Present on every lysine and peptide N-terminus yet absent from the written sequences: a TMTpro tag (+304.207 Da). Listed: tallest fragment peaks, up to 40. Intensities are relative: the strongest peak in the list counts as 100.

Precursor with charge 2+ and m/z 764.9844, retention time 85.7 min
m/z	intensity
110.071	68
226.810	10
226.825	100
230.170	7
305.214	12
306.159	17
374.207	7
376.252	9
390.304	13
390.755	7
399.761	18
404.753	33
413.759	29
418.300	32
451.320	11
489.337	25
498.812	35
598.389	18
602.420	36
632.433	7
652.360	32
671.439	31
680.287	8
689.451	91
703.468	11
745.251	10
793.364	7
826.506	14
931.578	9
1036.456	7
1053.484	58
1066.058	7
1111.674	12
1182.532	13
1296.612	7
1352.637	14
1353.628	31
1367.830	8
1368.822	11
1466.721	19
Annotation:
y1: 451.320
y2: 598.389
y4: 826.506
y4^2: 413.759
y7: 1111.674
b1: 418.300
b3: 632.433
b4: 703.468
b6: 931.578
y4-H2O^2: 404.753
a1: 390.304
cleaved tag: 305.214
Match: ITLAIDFK (confident, 98%)
PTMs: only the fixed ones | Chemical formula: C60[13C]14H123N11[15N]4O18 | Precursor mass error: +1.4 ppm | Explained intensity: 22% | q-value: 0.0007 | Source protein: Uncharacterized protein (Bd3693, Q6MH64) | Residues: 260-267 | Observed mass: 1527.954 Da | Residues the ladder does not order: T2-L3, I5-D6

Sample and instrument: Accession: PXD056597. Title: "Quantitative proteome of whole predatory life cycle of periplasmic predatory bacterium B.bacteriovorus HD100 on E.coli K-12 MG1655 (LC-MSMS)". Sample origin: Bdellovibrio bacteriovorus HD100. Experimental condition: strain: HD100 and K-12 MG1655; material: cell pellet; genotype: wild type; medium: Ca/HEPES buffer. The digest was prepared with trypsin. Mass spectrometer used: Orbitrap Fusion Lumos.